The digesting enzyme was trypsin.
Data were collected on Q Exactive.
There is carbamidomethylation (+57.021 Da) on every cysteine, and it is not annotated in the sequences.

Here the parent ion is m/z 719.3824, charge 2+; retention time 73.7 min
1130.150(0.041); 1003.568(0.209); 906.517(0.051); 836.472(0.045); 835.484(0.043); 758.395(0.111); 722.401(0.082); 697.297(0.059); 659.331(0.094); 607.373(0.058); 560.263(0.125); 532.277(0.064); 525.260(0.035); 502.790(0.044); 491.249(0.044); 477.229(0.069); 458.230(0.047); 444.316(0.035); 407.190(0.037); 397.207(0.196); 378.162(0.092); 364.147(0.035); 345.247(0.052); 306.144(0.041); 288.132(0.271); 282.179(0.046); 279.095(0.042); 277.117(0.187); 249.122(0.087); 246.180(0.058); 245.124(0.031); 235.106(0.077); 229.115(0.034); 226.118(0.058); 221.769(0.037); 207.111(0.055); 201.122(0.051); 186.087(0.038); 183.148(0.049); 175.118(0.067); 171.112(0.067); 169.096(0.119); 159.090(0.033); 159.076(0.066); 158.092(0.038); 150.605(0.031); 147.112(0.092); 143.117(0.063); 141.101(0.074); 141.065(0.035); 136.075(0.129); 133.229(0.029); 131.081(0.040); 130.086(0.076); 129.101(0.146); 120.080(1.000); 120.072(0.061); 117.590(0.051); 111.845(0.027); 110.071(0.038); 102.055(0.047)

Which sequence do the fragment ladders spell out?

The precursor has m/z 719.3824 and charge 2+, which gives a neutral mass of 1436.750 Da.

y series, read from the C-terminus, beginning at water plus a proton (19.018):
y1 147.112: +128.094 = K
y2 246.180: +99.068 = V
y3 345.247: +99.067 = V
y4 444.316: +99.069 = V
y5 607.373: +163.057 = Y
y6 722.401: +115.028 = D
y7 835.484: +113.083 = L/I
y8 906.517: +71.033 = A
y9 1003.568: +97.051 = P
The last y ion falls 434.19 short of MH+, which corresponds to a gap (residues unknown)

b series, N-terminal residue first, counted from a proton (1.007):
b2 159.076: +158.069 = perhaps A + S, or G + T (order unknown)
b3 306.144: +147.068 = F

Across the two ladders, b 306.144 to the complement of y 1003.568: 129.05 = E

Together the steps give [gap 158.069]FEPALDYVVVK, with each open stretch written as its mass. L is written for L/I.

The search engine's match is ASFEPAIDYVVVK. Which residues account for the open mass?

158.069: AS, 158.069 by calculation
Whole peptide: calculated 1436.755 Da, measured 1436.750.

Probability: 99%
Fragment matches: 102.055 E immonium, 120.080 F immonium, 129.101 y1-H2O, 130.086 y1-NH3, 131.081 a2, 136.075 Y immonium, 141.065 b2-H2O, 141.101 internal PA-CO, 147.112 y1, 159.076 b2, 169.096 internal PA, 201.122 internal ID-CO, 207.111 internal SF-CO, 229.115 internal ID, 235.106 internal SF, 246.180 y2, 249.122 internal FE-CO, 277.117 internal FE, 279.095 internal DY, 282.179 internal PAI, 288.132 b3-H2O, 306.144 b3, 345.247 y3, 364.147 internal SFE, 378.162 internal DYV, 397.207 internal PAID, 444.316 y4, 477.229 internal DYVV, 491.249 internal IDYV, 607.373 y5, 659.331 internal PAIDYV, 722.401 y6, 835.484 y7, 906.517 y8, 1003.568 y9